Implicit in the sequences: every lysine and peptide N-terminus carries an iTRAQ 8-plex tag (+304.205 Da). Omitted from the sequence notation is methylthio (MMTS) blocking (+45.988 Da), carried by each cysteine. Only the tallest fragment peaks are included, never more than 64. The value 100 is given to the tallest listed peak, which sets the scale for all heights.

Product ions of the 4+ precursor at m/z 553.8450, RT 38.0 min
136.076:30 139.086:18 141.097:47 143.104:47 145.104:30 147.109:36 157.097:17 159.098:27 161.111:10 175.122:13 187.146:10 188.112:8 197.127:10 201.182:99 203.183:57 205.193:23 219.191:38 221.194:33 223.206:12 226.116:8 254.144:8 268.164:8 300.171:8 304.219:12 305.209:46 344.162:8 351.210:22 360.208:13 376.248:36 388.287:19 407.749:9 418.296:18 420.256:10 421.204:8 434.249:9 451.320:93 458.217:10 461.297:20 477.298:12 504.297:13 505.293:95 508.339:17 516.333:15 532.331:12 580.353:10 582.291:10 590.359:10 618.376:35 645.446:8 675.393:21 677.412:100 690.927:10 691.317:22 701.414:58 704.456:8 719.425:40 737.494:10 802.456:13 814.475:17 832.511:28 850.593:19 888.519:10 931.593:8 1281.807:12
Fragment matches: 376.248 is b1, 451.320 is y1, 477.298 is a2, 505.293 is b2, 532.331 is y9^3+, 580.353 is y2, 618.376 is b3, 677.412 is y3, 690.927 is y7^2+, 701.414 is b4-H2O, 704.456 is int. VATK, 719.425 is b4, 832.511 is b5, 931.593 is b6, 1281.807 is y6
First choice: AEITLVATKPEK - 99%
Theoretical neutral mass: 2211.3606 Da | Error: -4.4 ppm | Cleavages seen: 9 of 11 | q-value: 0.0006 | Organism: Homo sapiens | Observed mass: 2211.351 Da | Residues whose order the peaks leave open: A7-K9

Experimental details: The sample derives from Homo sapiens. The sample: strain: Calu-3; material: cells. Proteolytic enzyme: trypsin. The mass spectrometer was TripleTOF 5600.